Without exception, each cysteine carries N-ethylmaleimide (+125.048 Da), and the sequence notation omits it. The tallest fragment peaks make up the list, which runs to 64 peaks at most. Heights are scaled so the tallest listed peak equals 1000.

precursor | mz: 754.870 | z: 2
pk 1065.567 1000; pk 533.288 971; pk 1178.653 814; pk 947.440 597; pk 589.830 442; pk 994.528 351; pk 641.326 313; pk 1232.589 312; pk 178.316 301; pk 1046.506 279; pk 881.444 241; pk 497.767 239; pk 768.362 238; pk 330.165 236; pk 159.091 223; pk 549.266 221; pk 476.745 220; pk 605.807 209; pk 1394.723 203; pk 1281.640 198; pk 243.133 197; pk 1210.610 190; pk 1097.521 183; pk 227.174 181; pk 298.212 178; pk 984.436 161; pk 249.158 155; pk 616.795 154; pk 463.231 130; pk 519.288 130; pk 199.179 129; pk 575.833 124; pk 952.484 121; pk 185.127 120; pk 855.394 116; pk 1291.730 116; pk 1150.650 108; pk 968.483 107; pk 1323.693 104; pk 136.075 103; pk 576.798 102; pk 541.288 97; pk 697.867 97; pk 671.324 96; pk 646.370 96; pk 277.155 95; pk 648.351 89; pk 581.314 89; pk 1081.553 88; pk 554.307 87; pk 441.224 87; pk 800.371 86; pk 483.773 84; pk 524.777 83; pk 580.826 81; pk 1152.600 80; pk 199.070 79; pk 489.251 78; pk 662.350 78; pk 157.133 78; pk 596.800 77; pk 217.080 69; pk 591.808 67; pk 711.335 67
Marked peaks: imm. Y = 136.075 | imm. W = 159.091 | a2 = 249.158 | b2 = 277.155 | b3 = 463.231 | y9++ = 616.795 | y5 = 671.324 | y6 = 800.371 | y7 = 947.440 | y8 = 1046.506 | y9 = 1232.589
ID: YLWVFEVEHMR (prob. 0.99)
Modified residues: none; Formula: C72H101N17O17S; Monoisotopic mass: 1507.7282 Da; Matched intensity: 18%; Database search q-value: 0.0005; Observed mass: 1507.725 Da; Order taken from the database: Y1-L2, V7-R11

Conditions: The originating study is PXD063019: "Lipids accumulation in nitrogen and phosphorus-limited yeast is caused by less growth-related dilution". Species listed for the study: Yarrowia lipolytica and Rhodotorula toruloides. Sample details: strain: IFO0880; material: cells; method: label-free data-dependent acquisition, Orbitrap Fusion Lumos. Proteolysis: trypsin. Precursors were fragmented using HCD.